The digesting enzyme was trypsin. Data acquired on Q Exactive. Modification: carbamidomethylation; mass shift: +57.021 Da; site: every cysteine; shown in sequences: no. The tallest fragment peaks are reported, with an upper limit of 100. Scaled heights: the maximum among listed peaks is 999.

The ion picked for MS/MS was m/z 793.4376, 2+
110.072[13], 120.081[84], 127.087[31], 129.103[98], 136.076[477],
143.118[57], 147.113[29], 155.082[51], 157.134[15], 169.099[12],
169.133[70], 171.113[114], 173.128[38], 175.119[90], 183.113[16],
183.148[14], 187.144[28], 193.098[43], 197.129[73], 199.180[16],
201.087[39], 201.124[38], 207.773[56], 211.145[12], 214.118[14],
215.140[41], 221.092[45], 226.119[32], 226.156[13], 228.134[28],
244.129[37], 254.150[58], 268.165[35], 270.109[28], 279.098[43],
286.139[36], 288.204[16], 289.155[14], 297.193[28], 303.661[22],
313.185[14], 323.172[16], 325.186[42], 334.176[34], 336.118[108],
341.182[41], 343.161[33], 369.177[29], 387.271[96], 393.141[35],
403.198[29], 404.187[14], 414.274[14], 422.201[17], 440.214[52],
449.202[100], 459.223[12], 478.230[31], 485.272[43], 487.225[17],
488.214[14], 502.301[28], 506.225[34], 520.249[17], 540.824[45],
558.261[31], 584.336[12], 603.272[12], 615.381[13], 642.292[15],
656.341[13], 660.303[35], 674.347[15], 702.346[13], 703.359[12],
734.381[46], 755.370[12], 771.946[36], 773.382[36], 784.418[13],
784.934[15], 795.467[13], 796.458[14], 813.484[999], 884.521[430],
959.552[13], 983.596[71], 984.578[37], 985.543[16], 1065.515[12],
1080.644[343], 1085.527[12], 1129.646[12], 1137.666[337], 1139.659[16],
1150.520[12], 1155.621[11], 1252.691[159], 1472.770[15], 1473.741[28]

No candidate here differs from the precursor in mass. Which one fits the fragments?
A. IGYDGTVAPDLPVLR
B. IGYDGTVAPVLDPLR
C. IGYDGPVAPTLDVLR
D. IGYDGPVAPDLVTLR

C, IGYDGPVAPTLDVLR.

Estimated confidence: 0.99
Annotation: 175.119 (y(1) +R), 288.204 (y(2) +L), 387.271 (y(3) +V), 502.301 (y(4) +D), 615.381 (y(5) +L), 813.484 (y(7) +PT), 884.521 (y(8) +A), 983.596 (y(9) +V), 1080.644 (y(10) +P), 540.824 (y(10)^2), 1137.666 (y(11) +G), 1252.691 (y(12) +D), 1472.770 (y(14) +GY), 171.113 (b(2) +IG), 334.176 (b(3) +Y), 449.202 (b(4) +D), 506.225 (b(5) +G), 603.272 (b(6) +P), 702.346 (b(7) +V), 773.382 (b(8) +A), 485.272 (y(4)-NH3), 795.467 (y(7)-H2O), 796.458 (y(7)-NH3), 488.214 (b(5)-H2O), 755.370 (b(8)-H2O), 143.118 (a(2)), 478.230 (a(5)), 674.347 (a(7)), 127.087 (GP-CO internal), 155.082 (GP internal), 169.099 (AP internal), 169.133 (PV-CO internal), 187.144 (TL-CO internal), 193.098 (GY-CO internal), 197.129 (PV internal), 215.140 (TL internal), 221.092 (GY internal), 254.150 (GPV internal), 268.165 (PVA internal), 270.109 (DGP internal), 279.098 (YD internal), 325.186 (GPVA internal), 336.118 (GYD internal), 369.177 (DGPV internal), 393.141 (GYDG internal), 136.076 (Y immonium)